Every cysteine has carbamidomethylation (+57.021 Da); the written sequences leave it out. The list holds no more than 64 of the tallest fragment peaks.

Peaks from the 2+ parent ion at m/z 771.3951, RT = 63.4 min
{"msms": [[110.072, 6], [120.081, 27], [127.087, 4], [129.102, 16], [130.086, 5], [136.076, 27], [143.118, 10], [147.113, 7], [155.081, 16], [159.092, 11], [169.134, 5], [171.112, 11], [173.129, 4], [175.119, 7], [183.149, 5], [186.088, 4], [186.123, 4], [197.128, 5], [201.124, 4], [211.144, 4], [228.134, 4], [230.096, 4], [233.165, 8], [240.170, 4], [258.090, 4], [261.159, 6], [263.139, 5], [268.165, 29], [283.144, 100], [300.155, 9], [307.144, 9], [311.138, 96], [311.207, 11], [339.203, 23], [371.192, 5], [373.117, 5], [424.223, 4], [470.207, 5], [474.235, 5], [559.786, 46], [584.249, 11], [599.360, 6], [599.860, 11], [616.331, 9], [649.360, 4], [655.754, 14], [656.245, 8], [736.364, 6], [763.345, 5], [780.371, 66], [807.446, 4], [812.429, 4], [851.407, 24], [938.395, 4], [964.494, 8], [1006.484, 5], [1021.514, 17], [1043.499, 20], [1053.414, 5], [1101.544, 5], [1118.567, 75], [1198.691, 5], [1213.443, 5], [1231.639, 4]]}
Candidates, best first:
1. FYLPGLAPVNYCK: 0.99
Modifications: only the fixed ones
Calculated monoisotopic mass: 1540.7748 Da
Share of listed intensity explained: 76%
Bond coverage: 10 of 12
Protein match: Transmembrane 9 superfamily member (PSYICH_LOCUS4068, A0A9P0CN25)
Protein positions: 18-30
Protein's organism: Psylliodes chrysocephalus
Observed mass: 1540.776 Da
Peptide ends: one end was not made by the enzyme
Stretches of unproven order: F1-Y2, P8-V9
Explained peaks:
120.08 immonium F
127.09 internal-PG-CO
129.10 y(1)-H2O
130.09 y(1)-NH3
136.08 immonium Y
143.12 internal-GL-CO
147.11 y(1)
155.08 internal-PG
169.13 internal-PV-CO
171.11 internal-GL
183.15 internal-LP-CO
197.13 internal-PV
211.14 internal-LP
268.17 internal-LPG
283.14 a(2)
307.14 y(2)
311.14 b(2)
339.20 internal-PGLA
424.22 b(3)
470.21 y(3)
474.24 y(8)-NH3 2+
559.79 y(10) 2+
584.25 y(4)
616.33 y(11) 2+
763.35 y(6)-NH3
780.37 y(6)
851.41 y(7)
964.49 y(8)
1021.51 y(9)
1101.54 y(10)-NH3
1118.57 y(10)

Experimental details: In terms of species, the sample is from Psylliodes chrysocephalus. Sample conditions: material: whole body, adult females (pool of 4). Digestion enzyme: trypsin. Spectra from Q Exactive, fragmentation method HCD.